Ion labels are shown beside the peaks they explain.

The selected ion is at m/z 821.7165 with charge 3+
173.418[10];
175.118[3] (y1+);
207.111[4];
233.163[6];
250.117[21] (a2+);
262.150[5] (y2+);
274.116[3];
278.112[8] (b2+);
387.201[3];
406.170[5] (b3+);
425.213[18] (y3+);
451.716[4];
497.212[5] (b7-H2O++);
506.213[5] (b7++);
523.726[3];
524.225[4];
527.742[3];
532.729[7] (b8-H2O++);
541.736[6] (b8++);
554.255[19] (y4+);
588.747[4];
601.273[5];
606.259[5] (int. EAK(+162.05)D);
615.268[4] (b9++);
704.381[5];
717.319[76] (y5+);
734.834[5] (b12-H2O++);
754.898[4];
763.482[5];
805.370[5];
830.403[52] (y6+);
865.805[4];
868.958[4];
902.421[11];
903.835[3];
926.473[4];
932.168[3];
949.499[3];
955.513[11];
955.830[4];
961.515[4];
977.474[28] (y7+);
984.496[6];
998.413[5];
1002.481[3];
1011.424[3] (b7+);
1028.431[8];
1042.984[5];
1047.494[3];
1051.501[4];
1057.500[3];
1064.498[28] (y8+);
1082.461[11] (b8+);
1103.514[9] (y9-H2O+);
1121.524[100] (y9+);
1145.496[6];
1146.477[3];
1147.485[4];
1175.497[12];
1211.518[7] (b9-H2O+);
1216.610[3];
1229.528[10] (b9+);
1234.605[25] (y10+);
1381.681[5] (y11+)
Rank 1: NYQEAK(+162.05)DAFLGSFLYEYSR
Chance of being right: 90%
Chemical formula: C112H159N25O38 | Precursor mass error: -0.0 ppm | Cleavages seen: 14 of 18 | Order not shown by the fragments: N1-Y2, E4-D7

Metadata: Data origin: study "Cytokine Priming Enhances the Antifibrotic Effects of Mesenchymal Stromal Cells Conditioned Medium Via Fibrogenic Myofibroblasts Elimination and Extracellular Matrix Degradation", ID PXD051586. organism=Homo sapiens. Sample conditions: strain: adipose-derived mesenchymal stromal cells; material: conditioned medium; treatment: none (resting); extract: proteins retained on 3 kDa filter. enzyme=trypsin. Instrument | Orbitrap Fusion.